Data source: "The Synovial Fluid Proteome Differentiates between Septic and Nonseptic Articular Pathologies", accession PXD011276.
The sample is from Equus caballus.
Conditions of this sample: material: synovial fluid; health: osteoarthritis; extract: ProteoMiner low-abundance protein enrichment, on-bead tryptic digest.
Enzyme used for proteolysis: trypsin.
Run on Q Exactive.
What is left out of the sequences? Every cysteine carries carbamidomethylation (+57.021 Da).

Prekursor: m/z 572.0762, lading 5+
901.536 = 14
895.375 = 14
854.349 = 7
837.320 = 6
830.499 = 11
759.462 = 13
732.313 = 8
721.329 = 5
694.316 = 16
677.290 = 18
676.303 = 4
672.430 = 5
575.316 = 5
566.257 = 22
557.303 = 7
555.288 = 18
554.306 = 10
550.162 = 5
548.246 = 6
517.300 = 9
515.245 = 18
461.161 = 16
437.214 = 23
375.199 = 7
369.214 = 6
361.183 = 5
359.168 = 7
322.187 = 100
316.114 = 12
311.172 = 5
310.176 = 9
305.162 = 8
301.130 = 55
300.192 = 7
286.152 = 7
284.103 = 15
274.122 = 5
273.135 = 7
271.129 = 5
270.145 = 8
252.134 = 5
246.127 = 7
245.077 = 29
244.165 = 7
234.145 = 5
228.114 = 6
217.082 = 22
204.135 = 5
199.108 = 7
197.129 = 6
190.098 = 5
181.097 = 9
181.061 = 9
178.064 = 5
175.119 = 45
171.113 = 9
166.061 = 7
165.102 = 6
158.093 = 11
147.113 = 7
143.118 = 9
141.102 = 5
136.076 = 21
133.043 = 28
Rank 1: YHCLTGYKPASDKPTAVICQEDFR (probable)
Mods: only the fixed ones
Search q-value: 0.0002
Protein's organism: Equus caballus
Neutral mass: 2855.345 Da
Order not fixed by the main ion series: Y1-H2, L4-G6, K8-I18
Peak assignments:
| m/z | ion |
|---|---|
| 175.119 | y1 |
| 322.187 | y2 |
| 437.214 | y3 |
| 566.257 | y4 |
| 694.316 | y5 |
| 854.349 | y6 |
| 301.130 | b2 |
| 461.161 | b3 |
| 732.313 | b6 |
| 895.375 | b7 |
| 158.093 | y1-NH3 |
| 305.162 | y2-NH3 |
| 548.246 | y4-H2O |
| 676.303 | y5-H2O |
| 677.290 | y5-NH3 |
| 837.320 | y6-NH3 |
| 273.135 | a2 |
| 143.118 | AV-CO internal |
| 171.113 | AV internal |
| 181.097 | PT-H2O internal |
| 199.108 | PT internal |
| 217.082 | ED-CO internal |
| 245.077 | ED internal |
| 246.127 | CL-CO internal |
| 252.134 | PTA-H2O internal |
| 270.145 | PTA internal |
| 274.122 | CL internal |
| 369.214 | PTAV internal |
| 133.043 | imm C(cam) |
| 136.076 | imm Y |